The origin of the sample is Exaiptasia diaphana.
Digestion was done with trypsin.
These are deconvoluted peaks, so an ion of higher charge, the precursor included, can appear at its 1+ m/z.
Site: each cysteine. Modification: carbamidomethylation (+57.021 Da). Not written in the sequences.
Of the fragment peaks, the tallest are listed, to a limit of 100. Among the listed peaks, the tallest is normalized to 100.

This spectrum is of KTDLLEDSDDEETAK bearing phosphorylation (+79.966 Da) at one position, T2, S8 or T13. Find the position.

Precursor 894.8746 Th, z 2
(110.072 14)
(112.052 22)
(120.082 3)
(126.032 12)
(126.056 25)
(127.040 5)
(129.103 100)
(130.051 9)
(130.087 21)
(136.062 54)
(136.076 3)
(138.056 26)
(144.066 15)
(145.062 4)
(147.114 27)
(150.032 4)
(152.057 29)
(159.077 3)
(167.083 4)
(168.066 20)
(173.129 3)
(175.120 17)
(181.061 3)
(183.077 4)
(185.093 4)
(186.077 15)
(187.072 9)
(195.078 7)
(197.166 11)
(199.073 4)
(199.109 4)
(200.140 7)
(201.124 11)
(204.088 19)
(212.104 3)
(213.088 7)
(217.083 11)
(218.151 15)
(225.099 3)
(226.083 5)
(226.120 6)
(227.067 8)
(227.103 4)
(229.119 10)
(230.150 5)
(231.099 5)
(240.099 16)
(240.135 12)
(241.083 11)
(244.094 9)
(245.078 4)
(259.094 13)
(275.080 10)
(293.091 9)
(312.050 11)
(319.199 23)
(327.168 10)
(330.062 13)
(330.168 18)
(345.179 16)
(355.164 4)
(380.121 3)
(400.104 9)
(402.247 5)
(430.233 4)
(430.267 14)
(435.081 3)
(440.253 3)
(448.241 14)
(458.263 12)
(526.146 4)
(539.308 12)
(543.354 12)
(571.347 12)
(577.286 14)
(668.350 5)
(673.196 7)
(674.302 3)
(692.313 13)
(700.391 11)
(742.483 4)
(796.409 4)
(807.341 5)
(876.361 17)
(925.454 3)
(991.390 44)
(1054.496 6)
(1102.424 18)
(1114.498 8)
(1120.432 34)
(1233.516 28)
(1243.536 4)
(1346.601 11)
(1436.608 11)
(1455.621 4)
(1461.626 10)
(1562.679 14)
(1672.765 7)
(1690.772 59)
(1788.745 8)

S8 bears the modification, and the peptide is KTDLLEDS(+79.97)DDEETAK. With the modification on S8 there is a fit to y3+ at 319.199, y4+ at 448.241 and y5+ at 577.286; with it on T13 there is not. With the modification on S8 there is a fit to b3+ at 345.179, b4+ at 458.263 and b5+ at 571.347; with it on T2 there is not.

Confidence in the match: very strong
Matched peaks:
129.103 → y1-H2O+
130.087 → y1-NH3+
147.114 → y1+
200.140 → y2-H2O+
201.124 → y2-NH3+
218.151 → y2+
230.150 → b2+
319.199 → y3+
327.168 → b3-H2O+
330.168 → int(TDL)
345.179 → b3+
430.233 → y4-H2O+
430.267 → a4+
440.253 → b4-H2O+
448.241 → y4+
458.263 → b4+
543.354 → a5+
571.347 → b5+
577.286 → y5+
674.302 → y6-H2O+
692.313 → y6+
700.391 → b6+
807.341 → y7+
876.361 → y8-H3PO4+
991.390 → y9-H3PO4+
1114.498 → b10-H3PO4+
1120.432 → y10-H3PO4+
1233.516 → y11-H3PO4+
1243.536 → b11-H3PO4+
1346.601 → y12-H3PO4+
1461.626 → y13-H3PO4+
1562.679 → y14-H3PO4+
1788.745 → p+